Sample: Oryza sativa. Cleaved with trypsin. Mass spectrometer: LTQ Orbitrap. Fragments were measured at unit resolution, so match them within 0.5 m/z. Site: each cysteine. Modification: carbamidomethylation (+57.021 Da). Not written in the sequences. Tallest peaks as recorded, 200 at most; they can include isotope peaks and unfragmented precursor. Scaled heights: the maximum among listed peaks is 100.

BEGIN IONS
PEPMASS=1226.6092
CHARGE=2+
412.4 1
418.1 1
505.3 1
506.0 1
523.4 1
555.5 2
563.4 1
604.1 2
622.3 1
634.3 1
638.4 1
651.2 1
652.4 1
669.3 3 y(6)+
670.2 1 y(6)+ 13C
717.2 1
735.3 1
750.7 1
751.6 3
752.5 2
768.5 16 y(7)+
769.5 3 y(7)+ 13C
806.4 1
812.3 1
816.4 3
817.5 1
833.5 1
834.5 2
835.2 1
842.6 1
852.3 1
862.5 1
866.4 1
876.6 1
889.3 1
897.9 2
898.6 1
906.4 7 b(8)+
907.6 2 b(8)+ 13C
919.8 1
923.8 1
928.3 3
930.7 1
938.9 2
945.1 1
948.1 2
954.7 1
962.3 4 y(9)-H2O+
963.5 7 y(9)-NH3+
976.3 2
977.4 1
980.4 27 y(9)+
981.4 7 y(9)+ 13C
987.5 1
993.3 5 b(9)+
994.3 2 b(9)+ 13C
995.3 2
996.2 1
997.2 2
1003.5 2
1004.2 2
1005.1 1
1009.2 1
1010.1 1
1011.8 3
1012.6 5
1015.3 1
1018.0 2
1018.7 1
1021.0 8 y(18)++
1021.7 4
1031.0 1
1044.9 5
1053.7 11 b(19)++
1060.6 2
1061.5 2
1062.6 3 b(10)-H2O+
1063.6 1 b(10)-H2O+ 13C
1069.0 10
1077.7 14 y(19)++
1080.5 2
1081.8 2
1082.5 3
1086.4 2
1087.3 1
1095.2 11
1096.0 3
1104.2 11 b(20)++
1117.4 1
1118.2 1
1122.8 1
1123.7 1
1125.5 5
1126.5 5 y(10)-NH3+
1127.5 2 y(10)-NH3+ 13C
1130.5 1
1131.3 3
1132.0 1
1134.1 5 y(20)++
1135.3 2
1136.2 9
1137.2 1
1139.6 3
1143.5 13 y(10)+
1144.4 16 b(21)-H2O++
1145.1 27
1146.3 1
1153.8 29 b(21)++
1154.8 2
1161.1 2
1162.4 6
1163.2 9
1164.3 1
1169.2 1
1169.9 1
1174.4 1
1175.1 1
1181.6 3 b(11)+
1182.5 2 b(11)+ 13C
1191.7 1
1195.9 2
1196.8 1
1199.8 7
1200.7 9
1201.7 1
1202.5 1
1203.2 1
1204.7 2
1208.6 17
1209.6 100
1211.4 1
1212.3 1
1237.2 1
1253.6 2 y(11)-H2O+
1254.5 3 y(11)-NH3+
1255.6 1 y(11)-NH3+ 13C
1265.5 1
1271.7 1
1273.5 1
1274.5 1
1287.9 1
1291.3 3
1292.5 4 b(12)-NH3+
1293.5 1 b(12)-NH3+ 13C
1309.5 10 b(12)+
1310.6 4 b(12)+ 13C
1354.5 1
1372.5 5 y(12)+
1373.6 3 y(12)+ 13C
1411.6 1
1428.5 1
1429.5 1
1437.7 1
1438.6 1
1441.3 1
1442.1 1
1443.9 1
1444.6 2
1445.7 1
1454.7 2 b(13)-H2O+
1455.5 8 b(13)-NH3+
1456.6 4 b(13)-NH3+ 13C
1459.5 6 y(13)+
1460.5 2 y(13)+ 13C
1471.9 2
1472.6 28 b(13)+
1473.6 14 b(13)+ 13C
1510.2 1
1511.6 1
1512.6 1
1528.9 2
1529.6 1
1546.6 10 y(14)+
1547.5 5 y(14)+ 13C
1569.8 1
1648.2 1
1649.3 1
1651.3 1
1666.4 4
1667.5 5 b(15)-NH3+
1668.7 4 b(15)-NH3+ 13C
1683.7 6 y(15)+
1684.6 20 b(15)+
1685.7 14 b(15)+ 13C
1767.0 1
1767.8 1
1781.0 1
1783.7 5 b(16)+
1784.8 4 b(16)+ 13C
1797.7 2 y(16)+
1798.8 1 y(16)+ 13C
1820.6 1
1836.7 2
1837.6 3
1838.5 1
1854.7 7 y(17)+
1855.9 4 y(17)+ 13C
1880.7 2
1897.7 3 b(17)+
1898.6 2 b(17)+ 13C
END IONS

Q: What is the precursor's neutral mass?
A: With 1.00728 as the proton mass, (m/z − 1.00728) × 2 = 2451.204 Da.

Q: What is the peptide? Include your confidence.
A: {"NAIIWGNHSSTQYPDVNHATVK": "99%"}

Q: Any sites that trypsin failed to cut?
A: Count: 0.